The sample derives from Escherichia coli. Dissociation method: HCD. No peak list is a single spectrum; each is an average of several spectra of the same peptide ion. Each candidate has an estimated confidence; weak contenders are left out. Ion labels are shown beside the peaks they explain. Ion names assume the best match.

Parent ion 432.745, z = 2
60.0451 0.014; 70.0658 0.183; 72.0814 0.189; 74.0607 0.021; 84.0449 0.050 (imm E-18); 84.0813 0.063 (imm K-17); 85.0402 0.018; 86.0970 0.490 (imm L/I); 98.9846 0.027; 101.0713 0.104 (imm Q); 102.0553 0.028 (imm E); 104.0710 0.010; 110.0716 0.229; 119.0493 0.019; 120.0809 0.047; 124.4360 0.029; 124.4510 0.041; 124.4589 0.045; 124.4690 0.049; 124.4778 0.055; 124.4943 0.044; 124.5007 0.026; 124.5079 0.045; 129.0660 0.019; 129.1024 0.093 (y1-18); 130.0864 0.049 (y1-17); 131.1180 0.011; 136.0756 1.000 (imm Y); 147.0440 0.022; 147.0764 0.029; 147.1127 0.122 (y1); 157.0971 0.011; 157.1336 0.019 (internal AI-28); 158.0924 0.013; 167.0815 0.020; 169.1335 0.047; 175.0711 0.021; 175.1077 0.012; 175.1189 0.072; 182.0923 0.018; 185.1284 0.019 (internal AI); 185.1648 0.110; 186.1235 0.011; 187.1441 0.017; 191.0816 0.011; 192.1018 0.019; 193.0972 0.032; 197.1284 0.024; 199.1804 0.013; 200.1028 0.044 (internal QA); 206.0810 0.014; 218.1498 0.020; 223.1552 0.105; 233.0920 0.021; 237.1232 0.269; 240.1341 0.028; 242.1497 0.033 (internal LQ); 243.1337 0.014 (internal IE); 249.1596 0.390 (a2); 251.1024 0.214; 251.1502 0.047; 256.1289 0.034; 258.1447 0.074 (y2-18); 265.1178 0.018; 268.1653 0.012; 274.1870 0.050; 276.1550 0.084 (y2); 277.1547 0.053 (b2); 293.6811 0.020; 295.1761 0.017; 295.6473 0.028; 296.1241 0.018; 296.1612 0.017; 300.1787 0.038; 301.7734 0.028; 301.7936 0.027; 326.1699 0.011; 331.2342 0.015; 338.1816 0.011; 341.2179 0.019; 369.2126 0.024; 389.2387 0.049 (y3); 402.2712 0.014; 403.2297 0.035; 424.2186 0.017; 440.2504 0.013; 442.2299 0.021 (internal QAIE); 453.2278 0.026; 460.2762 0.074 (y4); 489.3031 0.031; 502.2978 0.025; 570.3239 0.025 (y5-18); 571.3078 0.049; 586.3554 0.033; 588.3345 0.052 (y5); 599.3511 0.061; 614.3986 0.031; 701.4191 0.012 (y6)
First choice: YLQAIEK
Assignment confidence: 0.99
Modified residues: none
Elemental formula: C40H65N9O12
Calculated monoisotopic mass: 863.4753 Da
Intensity explained: 49%
Cleavages seen: 6 of 6
Protein: ATP-dependent RNA helicase HrpA (hrpA, P43329)
Species: Escherichia coli